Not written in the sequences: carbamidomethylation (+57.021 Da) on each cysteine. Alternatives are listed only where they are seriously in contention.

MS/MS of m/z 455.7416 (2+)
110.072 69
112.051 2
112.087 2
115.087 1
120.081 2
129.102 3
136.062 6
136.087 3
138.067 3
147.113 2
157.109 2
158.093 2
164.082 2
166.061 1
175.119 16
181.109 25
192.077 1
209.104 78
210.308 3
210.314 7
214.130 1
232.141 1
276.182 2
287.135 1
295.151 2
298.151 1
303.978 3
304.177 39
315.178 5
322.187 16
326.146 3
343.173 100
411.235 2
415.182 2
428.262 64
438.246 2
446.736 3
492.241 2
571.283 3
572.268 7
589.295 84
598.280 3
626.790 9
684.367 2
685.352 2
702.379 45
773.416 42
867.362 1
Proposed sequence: HAIPSTER (99%)
Molecular formula: C38H63N13O13
Matched intensity: 65%
Cleavages seen: 5 of 7
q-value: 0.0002
Protein: La-related protein 4B (Larp4b, Q6A0A2)
Location: 422-429
Species: Mus musculus
Observed mass: 909.469 Da
Residues whose order the peaks leave open: S5-E7
Ions assigned: H immonium (110.07); R-17 immonium (112.09); y1-18 (157.11); y1-17 (158.09); y1 (175.12); a2 (181.11); b2 (209.10); y2-17 (287.14); y5^2 (295.15); b3-18 (304.18); b3 (322.19); internal PSTE (415.18); p-18^2 (446.74); y4 (492.24); y5-18 (571.28); y5-17 (572.27); y5 (589.30); y6-18 (684.37); y6-17 (685.35); y6 (702.38); y7 (773.42)

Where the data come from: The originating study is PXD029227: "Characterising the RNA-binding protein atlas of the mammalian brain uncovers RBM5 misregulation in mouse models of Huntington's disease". The sample derives from Mus musculus. Experimental condition: material: brain hemisphere dissociated cells; genotype: wild type (R6/2 littermate); treatment: UV cross-linked (254 nm); extract: oligo(dT) pull-down of RNA-bound peptides; method: Q Exactive HF, C18 nanoLC, DDA. The proteins were cleaved with trypsin. Precursors were fragmented using HCD.